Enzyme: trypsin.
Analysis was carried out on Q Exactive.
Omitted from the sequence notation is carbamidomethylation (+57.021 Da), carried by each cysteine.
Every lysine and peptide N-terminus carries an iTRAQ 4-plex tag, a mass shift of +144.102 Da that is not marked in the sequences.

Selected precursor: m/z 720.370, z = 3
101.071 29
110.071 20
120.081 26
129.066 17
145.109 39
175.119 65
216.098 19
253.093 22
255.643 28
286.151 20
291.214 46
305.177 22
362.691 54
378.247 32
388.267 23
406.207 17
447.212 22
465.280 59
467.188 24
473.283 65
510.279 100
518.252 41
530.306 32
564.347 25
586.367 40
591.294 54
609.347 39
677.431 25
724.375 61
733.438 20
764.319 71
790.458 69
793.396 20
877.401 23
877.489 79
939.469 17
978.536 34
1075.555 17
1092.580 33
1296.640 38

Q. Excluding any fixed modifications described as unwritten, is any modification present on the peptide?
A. No reportable modification.

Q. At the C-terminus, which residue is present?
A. Arginine, symbol R.

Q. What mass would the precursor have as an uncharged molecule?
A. 2158.088 Da; that is (m/z − 1.00728) times 3.

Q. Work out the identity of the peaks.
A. 175.12 y1 | 473.28 y4 | 586.37 y5 | 733.44 y6 | 790.46 y7 | 877.49 y8 | 978.54 y9 | 1092.58 y10 | 510.28 b3 | 255.64 b3^2 | 609.35 b4 | 305.18 b4^2 | 724.38 b5 | 362.69 b5^2 | 406.21 b6^2 | 939.47 b7 | 286.15 y2-NH3 | 1075.56 y10-NH3 | 793.40 b6-H2O | 216.10 int(SQ) | 253.09 int(HD) | 467.19 int(HDVD) | 101.07 imm(Q) | 110.07 imm(H) | 120.08 imm(F) | 145.11 cleaved tag

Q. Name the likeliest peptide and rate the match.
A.
1) IHDVDSQQNTSGFLGLQR | confident

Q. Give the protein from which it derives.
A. Dickkopf-like protein 1 (Dkkl1, Q9QZL9), residues 23 to 40.

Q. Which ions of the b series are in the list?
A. b3, b4, b5, b6 and b7.

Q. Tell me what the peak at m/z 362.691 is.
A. m/z 362.691 represents b5^2, namely the first 5 residues (IHDVD), charge 2+.